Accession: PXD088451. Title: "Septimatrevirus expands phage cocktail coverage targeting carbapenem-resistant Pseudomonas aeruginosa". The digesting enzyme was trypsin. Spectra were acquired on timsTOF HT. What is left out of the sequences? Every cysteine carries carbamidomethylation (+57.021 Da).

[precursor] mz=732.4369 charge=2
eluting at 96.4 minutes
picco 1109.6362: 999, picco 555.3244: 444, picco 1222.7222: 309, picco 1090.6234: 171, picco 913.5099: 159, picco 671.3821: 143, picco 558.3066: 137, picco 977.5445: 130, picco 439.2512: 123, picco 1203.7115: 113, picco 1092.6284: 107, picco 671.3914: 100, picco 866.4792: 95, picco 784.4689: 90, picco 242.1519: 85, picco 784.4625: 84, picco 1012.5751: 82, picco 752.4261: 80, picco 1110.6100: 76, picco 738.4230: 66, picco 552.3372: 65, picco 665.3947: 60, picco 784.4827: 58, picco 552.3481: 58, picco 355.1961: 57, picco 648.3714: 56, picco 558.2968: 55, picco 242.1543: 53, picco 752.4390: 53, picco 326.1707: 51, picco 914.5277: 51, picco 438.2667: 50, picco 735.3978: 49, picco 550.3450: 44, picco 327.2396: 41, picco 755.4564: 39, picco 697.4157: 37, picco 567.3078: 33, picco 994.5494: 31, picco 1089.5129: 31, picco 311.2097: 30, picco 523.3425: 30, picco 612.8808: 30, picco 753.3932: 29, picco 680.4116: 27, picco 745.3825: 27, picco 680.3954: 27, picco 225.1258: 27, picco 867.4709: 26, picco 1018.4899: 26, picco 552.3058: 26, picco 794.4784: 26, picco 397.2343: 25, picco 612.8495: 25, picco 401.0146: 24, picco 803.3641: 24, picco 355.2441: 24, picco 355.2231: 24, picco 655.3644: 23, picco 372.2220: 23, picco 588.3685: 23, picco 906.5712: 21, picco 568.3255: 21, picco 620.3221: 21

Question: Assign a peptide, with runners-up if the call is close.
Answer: {"GALLPVELIWQPK": 0.99}

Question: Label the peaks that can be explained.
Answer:
| m/z | ion |
|---|---|
| 372.2220 | y3 |
| 558.3066 | y4 |
| 671.3914 | y5 |
| 784.4689 | y6 |
| 913.5099 | y7 |
| 1012.5751 | y8 |
| 1109.6362 | y9 |
| 555.3244 | y9^2+ |
| 1222.7222 | y10 |
| 242.1519 | b3 |
| 680.3954 | b7 |
| 906.5712 | b9 |
| 1092.6284 | b10 |
| 355.1961 | y3-NH3 |
| 326.1707 | internal-PVE |
| 552.3372 | internal-PVELI |
| 738.4230 | internal-PVELIW |

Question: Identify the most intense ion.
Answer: The peak at m/z 1109.6362 is the ion y9, which here means the last 9 residues (PVELIWQPK), charge 1+.

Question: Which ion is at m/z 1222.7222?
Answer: m/z 1222.7222 is y10: the last 10 residues (LPVELIWQPK), charge 1+.

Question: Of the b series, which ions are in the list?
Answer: b3, b7, b9 and b10.

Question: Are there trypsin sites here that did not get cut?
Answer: None present.